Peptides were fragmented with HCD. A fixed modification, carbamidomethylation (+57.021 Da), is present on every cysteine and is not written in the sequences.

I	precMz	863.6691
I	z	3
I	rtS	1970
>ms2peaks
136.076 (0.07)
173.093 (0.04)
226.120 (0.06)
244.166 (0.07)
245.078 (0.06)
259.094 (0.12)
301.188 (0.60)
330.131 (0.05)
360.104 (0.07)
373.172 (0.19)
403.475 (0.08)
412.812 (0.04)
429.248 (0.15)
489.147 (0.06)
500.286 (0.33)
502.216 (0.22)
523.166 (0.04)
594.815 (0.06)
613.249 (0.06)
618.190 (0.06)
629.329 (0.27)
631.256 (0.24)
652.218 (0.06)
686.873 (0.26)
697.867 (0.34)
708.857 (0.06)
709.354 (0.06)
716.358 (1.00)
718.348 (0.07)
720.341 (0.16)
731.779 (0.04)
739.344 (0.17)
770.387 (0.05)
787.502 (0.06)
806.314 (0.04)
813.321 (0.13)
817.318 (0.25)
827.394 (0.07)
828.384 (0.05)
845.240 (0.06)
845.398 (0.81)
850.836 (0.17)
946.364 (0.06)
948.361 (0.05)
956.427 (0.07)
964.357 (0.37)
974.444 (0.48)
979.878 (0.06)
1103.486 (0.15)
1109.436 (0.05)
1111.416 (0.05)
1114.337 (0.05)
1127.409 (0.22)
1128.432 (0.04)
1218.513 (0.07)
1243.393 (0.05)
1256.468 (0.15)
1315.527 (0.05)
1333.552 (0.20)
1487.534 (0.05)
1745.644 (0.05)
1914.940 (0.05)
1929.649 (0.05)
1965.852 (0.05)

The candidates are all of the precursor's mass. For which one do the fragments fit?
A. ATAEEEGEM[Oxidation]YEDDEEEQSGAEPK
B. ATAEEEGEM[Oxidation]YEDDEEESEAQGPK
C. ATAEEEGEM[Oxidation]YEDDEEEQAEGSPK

Candidate B.

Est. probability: 99%
Explained peaks:
ion	m/z
y7	716.358
y8	845.398
y3	301.188
y9	974.444
b9	964.357
y5	500.286
y6	629.329
b8	817.318
b6	631.256
b5	502.216
b10	1127.409
y12	1333.552
b4	373.172
b11	1256.468
y4	429.248
y10	1103.486
y14(2+)	813.321
int EE	259.094
y11	1218.513
imm. Y	136.076
y8-H2O	827.394
y2	244.166
int EDD	360.104
y9-H2O	956.427
int ED	245.078
b6-H2O	613.249
int EDDE	489.147
y17(2+)	979.878
b3-H2O	226.120
y8-NH3	828.384
int AEE	330.131
y12-H2O	1315.527
int YEDD	523.166
b2	173.093
y21(3+)	806.314